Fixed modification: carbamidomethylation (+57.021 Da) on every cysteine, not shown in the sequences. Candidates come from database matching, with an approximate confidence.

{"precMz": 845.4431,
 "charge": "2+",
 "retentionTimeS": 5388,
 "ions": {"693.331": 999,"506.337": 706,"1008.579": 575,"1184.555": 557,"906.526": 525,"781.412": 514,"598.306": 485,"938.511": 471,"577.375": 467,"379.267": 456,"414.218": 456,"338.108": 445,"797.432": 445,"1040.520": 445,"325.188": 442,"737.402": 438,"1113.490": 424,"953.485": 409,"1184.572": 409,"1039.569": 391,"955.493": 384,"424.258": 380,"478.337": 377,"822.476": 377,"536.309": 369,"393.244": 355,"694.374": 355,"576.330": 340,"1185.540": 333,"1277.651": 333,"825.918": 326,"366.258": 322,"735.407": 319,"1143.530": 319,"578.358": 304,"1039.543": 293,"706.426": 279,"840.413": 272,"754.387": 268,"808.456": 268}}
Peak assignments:
m/z 693.33: y5+
m/z 840.41: y6+
m/z 953.49: y7+
m/z 1184.56: y9+
m/z 754.39: y12++
m/z 393.24: b4+
m/z 506.34: b5+
m/z 577.38: b6+
m/z 737.40: b7+
m/z 478.34: a5+
Match: (+26.02)-VGPLLACLFENQFR
How sure: very likely
Next best: none found
Modifications: an acetaldehyde adduct on the N-terminus
Error: +0.5 ppm
Matched intensity: 29%
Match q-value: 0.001
Protein: Eosinophil peroxidase (EPX, P11678)
Protein positions: 629-642
Residues whose order the peaks leave open: V1-G2, P3-L4, E10-R14

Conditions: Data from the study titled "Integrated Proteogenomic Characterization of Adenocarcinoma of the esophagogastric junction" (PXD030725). Species: Homo sapiens. Sample details: material: esophagogastric junction tissue. Digestion: trypsin. The mass spectrometer used for acquisition was autoflex.